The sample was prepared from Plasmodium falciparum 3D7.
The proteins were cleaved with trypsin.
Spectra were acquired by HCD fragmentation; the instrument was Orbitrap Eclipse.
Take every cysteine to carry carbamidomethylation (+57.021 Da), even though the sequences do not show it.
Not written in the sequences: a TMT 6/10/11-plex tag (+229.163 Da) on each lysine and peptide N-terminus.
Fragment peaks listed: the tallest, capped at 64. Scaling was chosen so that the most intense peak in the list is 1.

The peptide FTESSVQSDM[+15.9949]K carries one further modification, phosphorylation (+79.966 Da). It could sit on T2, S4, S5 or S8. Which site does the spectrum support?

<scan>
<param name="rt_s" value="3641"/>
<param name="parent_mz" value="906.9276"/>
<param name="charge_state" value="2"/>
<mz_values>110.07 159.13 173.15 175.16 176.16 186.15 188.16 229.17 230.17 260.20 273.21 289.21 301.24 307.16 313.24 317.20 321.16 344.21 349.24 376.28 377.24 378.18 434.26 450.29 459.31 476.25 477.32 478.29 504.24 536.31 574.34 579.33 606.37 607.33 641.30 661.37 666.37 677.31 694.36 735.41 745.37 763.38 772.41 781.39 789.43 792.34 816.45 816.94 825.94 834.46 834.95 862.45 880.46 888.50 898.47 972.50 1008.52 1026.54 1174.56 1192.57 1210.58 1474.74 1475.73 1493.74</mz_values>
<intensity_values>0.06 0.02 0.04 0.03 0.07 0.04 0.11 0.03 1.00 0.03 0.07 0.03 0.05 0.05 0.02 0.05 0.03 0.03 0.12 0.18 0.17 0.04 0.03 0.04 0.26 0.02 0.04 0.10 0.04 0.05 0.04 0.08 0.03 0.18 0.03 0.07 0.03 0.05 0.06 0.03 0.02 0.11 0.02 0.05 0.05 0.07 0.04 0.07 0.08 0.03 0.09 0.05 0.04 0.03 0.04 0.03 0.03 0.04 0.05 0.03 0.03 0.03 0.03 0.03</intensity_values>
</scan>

The residue carrying it is S8: FTESSVQS[+79.9663]DM[+15.9949]K. Putting the modification on S8 matches b_5+ at 781.39, b_6+ at 880.46 and b_7+ at 1008.52; putting it on S5 does not. The ions b_4+ at 694.36, b_5+ at 781.39 and b_6+ at 880.46 fit S8 and not S4. The evidence from b_2+ at 478.29, b_3+ at 607.33 and b_4+ at 694.36 fits S8 and not T2.

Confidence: high
Interpreted peaks: 230.17: cleaved tag | 349.24: a_1+ | 376.28: y_1+ | 377.24: b_1+ | 450.29: a_2+ | 459.31: y_2-CH4SO+ | 478.29: b_2+ | 574.34: y_3-CH4SO+ | 579.33: a_3+ | 607.33: b_3+ | 666.37: a_4+ | 694.36: b_4+ | 763.38: b_5-H2O+ | 781.39: b_5+ | 862.45: b_6-H2O+ | 880.46: b_6+ | 1008.52: b_7+ | 1192.57: b_9-H3PO4+